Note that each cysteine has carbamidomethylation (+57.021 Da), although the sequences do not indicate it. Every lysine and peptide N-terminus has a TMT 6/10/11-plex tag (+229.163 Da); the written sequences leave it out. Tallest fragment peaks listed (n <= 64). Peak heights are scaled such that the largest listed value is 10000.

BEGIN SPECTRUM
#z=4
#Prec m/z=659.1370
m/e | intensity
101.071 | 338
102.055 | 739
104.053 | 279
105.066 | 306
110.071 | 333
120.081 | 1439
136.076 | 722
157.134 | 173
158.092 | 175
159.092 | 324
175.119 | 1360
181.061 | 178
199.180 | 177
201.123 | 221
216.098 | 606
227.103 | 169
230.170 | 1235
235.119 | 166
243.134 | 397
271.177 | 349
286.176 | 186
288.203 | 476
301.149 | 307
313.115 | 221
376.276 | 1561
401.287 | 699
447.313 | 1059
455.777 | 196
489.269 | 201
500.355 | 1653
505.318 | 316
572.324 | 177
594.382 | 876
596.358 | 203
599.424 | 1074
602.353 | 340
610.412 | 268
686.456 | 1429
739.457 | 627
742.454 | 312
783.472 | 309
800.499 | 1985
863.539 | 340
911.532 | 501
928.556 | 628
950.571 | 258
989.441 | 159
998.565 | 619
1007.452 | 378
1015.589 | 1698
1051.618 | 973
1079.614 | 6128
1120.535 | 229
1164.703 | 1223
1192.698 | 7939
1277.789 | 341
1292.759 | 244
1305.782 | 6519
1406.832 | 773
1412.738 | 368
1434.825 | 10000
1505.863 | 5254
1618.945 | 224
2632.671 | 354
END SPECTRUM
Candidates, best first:
- KFESEILEAISQNSVVIIR (confidence 0.99)
Mods: only the fixed ones | Precursor mass error: -0.6 ppm | Intensity explained: 85% | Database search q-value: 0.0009 | Protein's organism: Homo sapiens | Neutral mass: 2632.519 Da | Residues whose order the peaks leave open: K1-E3
Fragment ions: b8 1434.825, b6 1192.698, b7 1305.782, b5 1079.614, b9 1505.863, y7 800.499, y9 1015.589, y4 500.355, imm. F 120.081, y6 686.456, y1 175.119, tag ion 230.170, a6 1164.703, y5 599.424, a5 1051.618, a8 1406.832, imm. E 102.055, y3 401.287, y8 928.556, y9-NH3 998.565, int SQ 216.098, y8-NH3 911.532, y2 288.203, int EI 243.134, y2-NH3 271.177, a7 1277.789, b3 863.539, imm. Q 101.071, y7-NH3 783.472, int NSV 301.149, b4 950.571, b10 1618.945, int IS 201.123, y8-H2O++ 455.777, int SVV 286.176, y1-NH3 158.092

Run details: Organism: Homo sapiens. Sample details: material: esophageal biopsy; multiplexed: Barrett's esophagus, paired adjacent normal and non-Barrett's control biopsies. Cleaved with trypsin. The experiment used Q Exactive HF-X as its mass spectrometer. Where isotope peaks gave a fragment's charge, it was converted to its singly charged m/z.